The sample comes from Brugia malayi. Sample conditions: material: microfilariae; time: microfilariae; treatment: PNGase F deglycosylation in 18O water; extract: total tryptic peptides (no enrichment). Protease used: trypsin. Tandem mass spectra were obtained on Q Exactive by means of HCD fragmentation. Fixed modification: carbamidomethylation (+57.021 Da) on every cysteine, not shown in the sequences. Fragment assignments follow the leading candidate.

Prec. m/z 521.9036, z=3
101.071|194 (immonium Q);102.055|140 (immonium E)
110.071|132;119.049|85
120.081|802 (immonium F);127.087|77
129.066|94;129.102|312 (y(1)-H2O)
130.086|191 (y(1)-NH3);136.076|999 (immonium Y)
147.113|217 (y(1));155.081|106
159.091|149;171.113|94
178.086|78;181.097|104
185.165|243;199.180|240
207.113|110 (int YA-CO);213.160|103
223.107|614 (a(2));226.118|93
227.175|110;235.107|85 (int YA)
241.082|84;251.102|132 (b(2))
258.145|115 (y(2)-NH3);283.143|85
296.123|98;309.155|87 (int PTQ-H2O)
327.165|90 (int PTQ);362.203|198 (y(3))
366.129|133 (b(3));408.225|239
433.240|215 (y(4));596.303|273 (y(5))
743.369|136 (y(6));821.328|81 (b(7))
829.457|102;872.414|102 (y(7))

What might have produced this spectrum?
SYDPTQEFYASQK
Confidence in the match: high, 99%

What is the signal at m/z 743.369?
m/z 743.369 corresponds to y(6), i.e. the last 6 residues (FYASQK), charge 1+.

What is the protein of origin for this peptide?
BMA-ENPL-1, isoform b (bma-enpl-1, A0A1P6C609), residues 673 to 685.

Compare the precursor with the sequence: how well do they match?
Computed m/z 521.9036, giving 0.0 ppm error.